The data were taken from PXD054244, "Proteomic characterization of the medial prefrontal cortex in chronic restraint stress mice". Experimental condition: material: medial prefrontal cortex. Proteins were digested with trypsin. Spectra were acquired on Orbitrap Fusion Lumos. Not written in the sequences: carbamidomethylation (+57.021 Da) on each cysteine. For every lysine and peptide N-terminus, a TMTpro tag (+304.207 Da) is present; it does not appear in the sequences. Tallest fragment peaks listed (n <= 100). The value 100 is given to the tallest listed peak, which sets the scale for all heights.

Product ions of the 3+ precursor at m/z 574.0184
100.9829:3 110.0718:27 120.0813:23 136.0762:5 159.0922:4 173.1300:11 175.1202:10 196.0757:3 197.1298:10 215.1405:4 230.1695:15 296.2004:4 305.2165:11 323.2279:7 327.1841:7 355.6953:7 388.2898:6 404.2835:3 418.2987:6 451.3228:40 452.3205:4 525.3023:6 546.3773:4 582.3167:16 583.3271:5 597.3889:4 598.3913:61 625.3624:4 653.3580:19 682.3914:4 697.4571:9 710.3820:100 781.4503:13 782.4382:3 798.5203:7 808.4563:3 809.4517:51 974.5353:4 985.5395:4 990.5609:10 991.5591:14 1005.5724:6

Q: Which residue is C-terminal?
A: Lysine, written K.

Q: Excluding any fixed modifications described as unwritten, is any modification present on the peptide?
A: No modifications to list.

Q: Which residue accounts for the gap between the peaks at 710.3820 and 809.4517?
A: Between the peaks lies a gap of 99.0697, matching valine (V), for which the residue mass is 99.0684.

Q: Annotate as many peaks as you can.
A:
y1 +K	451.3228
y2 +F	598.3913
y3 +V	697.4571
b2 +GY	525.3023
b4 +GA	653.3580
b5 +G	710.3820
b6 +V	809.4517
b8-18	1005.5724
a4	625.3624
a5	682.3914
int(IT-18)	197.1298
int(IT)	215.1405
F immonium	120.0813
Y immonium	136.0762
tag ion	305.2165

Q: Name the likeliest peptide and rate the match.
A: GYGAGVITVFK (prob. 0.99)

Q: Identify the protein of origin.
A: ADP-ribosylhydrolase ARH3 (Adprs, Q8CG72), residues 121 to 131.

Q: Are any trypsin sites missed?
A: None.